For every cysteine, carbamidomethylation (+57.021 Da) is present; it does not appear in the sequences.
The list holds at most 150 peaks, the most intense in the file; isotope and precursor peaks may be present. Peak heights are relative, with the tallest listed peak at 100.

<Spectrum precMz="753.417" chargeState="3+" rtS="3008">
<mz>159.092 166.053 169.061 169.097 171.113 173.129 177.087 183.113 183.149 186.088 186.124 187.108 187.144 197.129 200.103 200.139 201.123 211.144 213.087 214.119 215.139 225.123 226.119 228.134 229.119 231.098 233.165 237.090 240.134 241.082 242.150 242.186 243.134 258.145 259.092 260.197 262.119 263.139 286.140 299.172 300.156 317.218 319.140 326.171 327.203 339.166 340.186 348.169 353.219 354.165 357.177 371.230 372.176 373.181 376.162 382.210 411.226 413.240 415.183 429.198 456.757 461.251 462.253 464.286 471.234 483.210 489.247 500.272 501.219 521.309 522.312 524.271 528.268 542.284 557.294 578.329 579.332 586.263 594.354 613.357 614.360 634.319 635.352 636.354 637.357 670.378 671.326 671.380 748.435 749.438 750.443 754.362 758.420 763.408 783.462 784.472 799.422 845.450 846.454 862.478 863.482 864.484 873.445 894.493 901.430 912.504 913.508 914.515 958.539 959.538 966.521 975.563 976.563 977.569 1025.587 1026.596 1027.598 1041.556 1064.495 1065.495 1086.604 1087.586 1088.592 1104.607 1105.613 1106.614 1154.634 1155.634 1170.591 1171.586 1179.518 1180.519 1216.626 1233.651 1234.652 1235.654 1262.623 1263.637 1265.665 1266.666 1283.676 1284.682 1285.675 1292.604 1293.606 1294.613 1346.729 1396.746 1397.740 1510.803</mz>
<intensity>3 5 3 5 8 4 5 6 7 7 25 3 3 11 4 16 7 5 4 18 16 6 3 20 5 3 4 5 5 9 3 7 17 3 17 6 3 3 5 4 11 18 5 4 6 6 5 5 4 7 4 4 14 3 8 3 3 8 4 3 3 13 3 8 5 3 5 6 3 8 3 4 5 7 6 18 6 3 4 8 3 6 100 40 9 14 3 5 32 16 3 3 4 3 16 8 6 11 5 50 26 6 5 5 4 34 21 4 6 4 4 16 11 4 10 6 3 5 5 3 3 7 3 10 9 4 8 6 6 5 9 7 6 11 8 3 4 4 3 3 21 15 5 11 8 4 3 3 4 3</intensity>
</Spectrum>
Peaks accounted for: 635.352 y7, 862.478 y9, 636.354 y7 13C, 912.504 b8, 748.435 y8, 863.482 y9 13C, 1283.676 b11, 913.508 b8 13C, 228.134 int LN, 317.218 y3, 578.329 y6, 259.092 int EE, 243.134 int EL, 215.139 int EL-CO, 749.438 y8 13C, 975.563 y10, 200.139 int LN-CO, 783.462 b7, 1284.682 b11 13C, 670.378 b6, 372.176 int EEL, 976.563 y10 13C, 845.450 y9-NH3, 1233.651 y12, 300.156 int ELG, 1025.587 b9, 1104.607 y11, 241.082 int EE-H2O, 637.357 y7 13C2, 1105.613 y11 13C, 784.472 b7 13C, 464.286 y4, 413.240 int ELGI, 521.309 y5, 1154.634 b10, 1234.652 y12 13C, 613.357 b5, 171.113 int LG, 1087.586 y11-NH3, 354.165 int EEL-H2O, 242.186 b2, 225.123 int EL-H2O, 260.197 y2, 500.272 b4, 864.484 y9 13C2, 579.332 y6 13C, 958.539 y10-NH3, 1026.596 b9 13C, 1155.634 b10 13C, 1216.626 y12-NH3, 339.166 int ELN-H2O, 894.493 b8-H2O, 846.454 y9-NH3 13C, 240.134 int KE-H2O, 1285.675 b11 13C2, 671.380 b6 13C, 319.140 int GGGF, 914.515 b8 13C2, 357.177 int ELN, 1106.614 y11 13C2, 1397.740 b12 13C, 353.219 b3-H2O, 959.538 y10-NH3 13C, 977.569 y10 13C2, 371.230 b3, 501.219 int EIEE, 231.098 int EE-CO, 373.181 int EEL 13C, 429.198 int EELG, 456.757 b8++, 1235.654 y12 13C2, 1088.592 y11-NH3 13C, 1396.746 b12, 1510.803 b13, 750.443 y8 13C2, 1265.665 b11-H2O, 262.119 int GGF, 1346.729 y13, 258.145 int KE, 1027.598 b9 13C2, 522.312 y5 13C, 614.360 b5 13C, 1266.666 b11-H2O 13C, 1086.604 y11-H2O
First choice: IKEELGIEIEELNLGGGFGIK [confident]
PTMs: none
Formula: C102H168N24O33
Calculated monoisotopic mass: 2257.2206 Da
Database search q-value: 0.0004
Neutral mass: 2257.229 Da
Order not shown by the fragments: I1-K2, I20-K21

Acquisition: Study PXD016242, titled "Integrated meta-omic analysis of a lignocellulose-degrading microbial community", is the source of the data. The sample: organism: SEM1b microbial consortium (Ruminiclostridium thermocellum, Coprothermobacter proteolyticus, Methanothermobacter thermautotrophicus and others); material: cells from culture; medium: spruce cellulose medium; time: 38 h. The proteins underwent trypsin digestion. Fragment spectra were generated by HCD and measured on Q Exactive.